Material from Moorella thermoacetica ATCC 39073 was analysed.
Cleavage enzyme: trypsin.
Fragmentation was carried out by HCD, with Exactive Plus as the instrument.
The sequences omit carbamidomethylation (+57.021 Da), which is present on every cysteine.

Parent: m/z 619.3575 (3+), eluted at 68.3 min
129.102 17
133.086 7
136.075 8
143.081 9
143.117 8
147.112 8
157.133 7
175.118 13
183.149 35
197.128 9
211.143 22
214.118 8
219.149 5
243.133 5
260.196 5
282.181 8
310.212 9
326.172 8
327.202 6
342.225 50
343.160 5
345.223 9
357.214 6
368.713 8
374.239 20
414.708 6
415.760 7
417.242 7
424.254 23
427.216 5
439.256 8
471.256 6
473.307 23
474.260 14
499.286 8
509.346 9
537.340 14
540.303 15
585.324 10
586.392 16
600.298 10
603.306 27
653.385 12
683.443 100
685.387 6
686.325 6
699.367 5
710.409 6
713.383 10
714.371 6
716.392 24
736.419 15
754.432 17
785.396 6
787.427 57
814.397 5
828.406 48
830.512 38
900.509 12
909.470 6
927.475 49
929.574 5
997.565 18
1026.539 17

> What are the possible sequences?
AAAEKEIDVVFPLVNIK (prob. 99%)

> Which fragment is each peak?
y1-H2O	129.102
b2	143.081
y1	147.112
int(PL-CO)	183.149
int(PL)	211.143
b3	214.118
int(EI)	243.133
y2	260.196
int(PLV)	310.212
int(LVN)	327.202
y6++	342.225
b4	343.160
y3-NH3	357.214
y3	374.239
b8++	414.708
y7++	415.760
int(PLVN)	424.254
b5	471.256
y4	473.307
int(PLVNI)	537.340
y5	586.392
b6	600.298
y6	683.443
a7	685.387
b7	713.383
b8	828.406
y7	830.512
b9-H2O	909.470
b9	927.475
y8	929.574
b10	1026.539